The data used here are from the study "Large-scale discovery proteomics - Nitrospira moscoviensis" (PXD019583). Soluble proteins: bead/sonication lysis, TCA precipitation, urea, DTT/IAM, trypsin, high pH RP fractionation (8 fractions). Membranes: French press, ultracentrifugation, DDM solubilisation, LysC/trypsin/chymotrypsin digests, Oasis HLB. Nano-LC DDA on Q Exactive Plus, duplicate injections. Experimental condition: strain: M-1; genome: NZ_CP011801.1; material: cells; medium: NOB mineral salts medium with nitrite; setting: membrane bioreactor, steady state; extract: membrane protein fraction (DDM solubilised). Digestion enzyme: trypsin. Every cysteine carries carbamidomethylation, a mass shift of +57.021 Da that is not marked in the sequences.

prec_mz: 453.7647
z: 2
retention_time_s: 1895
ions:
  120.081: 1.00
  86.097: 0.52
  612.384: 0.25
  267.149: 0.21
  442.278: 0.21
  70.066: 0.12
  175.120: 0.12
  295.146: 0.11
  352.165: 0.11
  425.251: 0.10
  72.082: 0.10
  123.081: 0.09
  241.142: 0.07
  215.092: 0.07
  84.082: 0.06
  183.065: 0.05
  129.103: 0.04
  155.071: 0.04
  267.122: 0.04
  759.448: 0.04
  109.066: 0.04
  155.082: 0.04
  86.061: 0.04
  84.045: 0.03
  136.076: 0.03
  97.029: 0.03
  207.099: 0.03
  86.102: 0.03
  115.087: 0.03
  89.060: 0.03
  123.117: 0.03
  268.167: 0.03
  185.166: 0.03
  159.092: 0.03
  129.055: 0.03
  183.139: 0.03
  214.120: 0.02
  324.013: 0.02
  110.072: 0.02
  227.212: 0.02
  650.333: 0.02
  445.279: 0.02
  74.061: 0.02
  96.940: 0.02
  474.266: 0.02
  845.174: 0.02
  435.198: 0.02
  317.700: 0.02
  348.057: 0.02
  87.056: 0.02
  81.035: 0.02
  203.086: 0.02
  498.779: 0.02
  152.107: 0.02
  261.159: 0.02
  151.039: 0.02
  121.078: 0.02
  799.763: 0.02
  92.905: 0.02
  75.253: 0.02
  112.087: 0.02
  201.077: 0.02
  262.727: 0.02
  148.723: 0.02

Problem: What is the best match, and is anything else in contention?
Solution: FFGLPGLR - good, 95%

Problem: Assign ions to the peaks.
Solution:
- 70.07: Imm-P
- 86.10: Imm-L/I
- 112.09: Imm-R-NH3
- 120.08: Imm-F
- 155.08: int(PG)
- 175.12: y1
- 267.15: a2
- 268.17: int(GLP)
- 295.15: b2
- 352.17: b3
- 425.25: y4-NH3
- 442.28: y4
- 612.38: y6
- 759.45: y7

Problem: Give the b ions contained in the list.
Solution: b2 and b3.